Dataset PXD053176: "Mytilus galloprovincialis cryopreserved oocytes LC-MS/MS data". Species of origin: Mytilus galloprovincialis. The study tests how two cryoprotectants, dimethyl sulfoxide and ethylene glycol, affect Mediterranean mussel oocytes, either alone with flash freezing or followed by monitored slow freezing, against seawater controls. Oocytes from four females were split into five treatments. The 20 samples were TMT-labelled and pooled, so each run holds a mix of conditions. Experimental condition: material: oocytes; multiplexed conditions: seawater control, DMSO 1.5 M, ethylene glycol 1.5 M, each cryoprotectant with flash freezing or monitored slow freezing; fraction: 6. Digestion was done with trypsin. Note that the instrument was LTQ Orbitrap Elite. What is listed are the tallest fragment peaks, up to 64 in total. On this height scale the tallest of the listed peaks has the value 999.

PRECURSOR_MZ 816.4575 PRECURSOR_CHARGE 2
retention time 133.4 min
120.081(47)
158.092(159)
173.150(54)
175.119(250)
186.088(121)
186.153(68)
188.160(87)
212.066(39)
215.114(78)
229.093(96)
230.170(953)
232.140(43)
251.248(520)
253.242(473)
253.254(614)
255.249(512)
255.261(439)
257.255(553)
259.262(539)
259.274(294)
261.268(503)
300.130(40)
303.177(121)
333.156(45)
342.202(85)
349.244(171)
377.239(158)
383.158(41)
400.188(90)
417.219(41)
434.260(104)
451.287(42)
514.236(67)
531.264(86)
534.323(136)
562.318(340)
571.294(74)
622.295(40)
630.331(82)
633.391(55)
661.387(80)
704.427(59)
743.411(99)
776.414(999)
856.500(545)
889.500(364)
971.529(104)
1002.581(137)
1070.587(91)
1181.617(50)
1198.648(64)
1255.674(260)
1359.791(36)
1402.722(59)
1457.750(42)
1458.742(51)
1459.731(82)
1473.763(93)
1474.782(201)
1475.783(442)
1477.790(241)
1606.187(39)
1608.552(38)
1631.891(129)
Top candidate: [TMT6plex]-FGQVDILVNNAGR
Reliability: 0.99
Modifications: a TMT 6/10/11-plex tag on the N-terminus | Monoisotopic mass: 1630.8994 Da | Mass error: +0.6 ppm | Backbone bonds with an ion: 12 of 12 | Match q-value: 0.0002 | From protein: Dehydrogenase/reductase SDR family member 7 (MGAL_10B091512, A0A8B6GR12) | Position in protein: 126-138 | Measured neutral mass: 1630.900 Da | Order not shown by the fragments: none
Matched peaks: imm F = 120.081, y(1)-NH3 = 158.092, y(1) = 175.119, y(2)-NH3 = 215.114, tag ion = 230.170, y(2) = 232.140, int NNA = 300.130, y(3) = 303.177, int DIL = 342.202, a(1) = 349.244, b(1) = 377.239, y(4) = 417.219, b(2) = 434.260, y(5)-NH3 = 514.236, y(5) = 531.264, a(3) = 534.323, b(3) = 562.318, y(6) = 630.331, a(4) = 633.391, b(4) = 661.387, y(7) = 743.411, b(5) = 776.414, y(8) = 856.500, b(6) = 889.500, y(9) = 971.529, b(7) = 1002.581, y(10) = 1070.587, y(11)-NH3 = 1181.617, y(11) = 1198.648, y(12) = 1255.674